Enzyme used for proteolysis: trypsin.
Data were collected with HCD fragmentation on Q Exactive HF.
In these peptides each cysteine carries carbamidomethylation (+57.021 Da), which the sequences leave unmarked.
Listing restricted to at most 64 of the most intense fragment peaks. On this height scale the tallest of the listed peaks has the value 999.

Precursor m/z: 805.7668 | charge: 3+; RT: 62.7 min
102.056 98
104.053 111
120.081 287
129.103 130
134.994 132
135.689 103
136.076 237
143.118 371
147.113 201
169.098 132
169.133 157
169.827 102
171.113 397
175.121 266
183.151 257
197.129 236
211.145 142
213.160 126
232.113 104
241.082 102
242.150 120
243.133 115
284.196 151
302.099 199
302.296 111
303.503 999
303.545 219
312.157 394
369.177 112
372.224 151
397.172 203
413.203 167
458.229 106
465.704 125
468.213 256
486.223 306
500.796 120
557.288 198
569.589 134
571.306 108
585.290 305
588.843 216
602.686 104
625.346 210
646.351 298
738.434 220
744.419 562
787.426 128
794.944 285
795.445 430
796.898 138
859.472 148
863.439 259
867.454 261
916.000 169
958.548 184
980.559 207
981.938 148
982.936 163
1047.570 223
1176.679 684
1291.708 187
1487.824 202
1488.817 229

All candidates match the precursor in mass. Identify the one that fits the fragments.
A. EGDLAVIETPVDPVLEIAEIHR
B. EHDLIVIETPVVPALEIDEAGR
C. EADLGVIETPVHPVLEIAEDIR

A
Ion matches (b and y): 16 for A, 1 for B and 10 for C.

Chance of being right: 0.99
Peak annotations: 1176.68 [y10], 744.42 [y13(2+)], 795.45 [y14(2+) 13C], 312.16 [PVD internal], 486.22 [b5], 585.29 [b6], 646.35 [y11(2+)], 794.94 [y14(2+)], 175.12 [y1], 468.21 [b5-H2O], 1488.82 [y13 13C], 738.43 [y6], 588.84 [y10(2+)], 625.35 [y5], 980.56 [y8], 397.17 [b4-H2O], 1487.82 [y13], 302.10 [b3], 1291.71 [y11], 916.00 [y16(2+)], 413.20 [TPVD internal], 284.20 [LAV internal], 859.47 [y15(2+)], 458.23 [a5], 102.06 [a1]